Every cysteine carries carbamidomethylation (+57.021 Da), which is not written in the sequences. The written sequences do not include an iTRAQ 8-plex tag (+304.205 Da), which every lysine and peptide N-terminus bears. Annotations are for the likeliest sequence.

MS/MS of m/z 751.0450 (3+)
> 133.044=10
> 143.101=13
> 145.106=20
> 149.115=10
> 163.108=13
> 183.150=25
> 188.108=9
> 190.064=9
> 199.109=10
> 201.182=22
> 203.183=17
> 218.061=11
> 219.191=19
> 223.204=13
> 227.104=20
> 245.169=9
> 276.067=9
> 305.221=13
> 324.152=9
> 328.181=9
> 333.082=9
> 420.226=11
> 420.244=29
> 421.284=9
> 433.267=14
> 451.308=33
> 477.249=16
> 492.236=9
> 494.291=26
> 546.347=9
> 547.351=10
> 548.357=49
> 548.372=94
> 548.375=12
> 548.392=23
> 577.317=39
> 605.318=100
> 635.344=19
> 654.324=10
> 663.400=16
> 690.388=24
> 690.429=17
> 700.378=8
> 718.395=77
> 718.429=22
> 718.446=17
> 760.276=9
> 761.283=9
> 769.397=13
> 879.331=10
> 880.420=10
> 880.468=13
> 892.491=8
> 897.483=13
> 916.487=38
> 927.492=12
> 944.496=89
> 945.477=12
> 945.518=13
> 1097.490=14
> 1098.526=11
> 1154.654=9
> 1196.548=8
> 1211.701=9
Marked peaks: y2+ 548.372 | y3+ 663.400 | y7+ 1097.490 | y9++ 654.324 | b1+ 420.244 | b3+ 605.318 | b4+ 718.395 | b6+ 944.496 | b8+ 1154.654 | a3+ 577.317 | imm(C(cam)) 133.044
Best candidate: DGQLPEPIGCGCDPK
Certainty: 0.99
Not ruled out: none
Modifications: only the fixed ones; Elemental formula: C81[13C]14H155N25[15N]2O31S2; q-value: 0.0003; From protein: Heparan sulfate proteoglycan 2 (HSPG2, A0ABI8AJX6); Residues: 1283-1297; Neutral mass: 2250.113 Da

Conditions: Taxonomy: Felis catus. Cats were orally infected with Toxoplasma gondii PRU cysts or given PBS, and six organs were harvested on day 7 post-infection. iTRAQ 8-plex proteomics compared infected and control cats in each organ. The sample: time: 7 days post-infection. Peptides were generated by digestion with trypsin. For these measurements the instrument was TripleTOF 5600.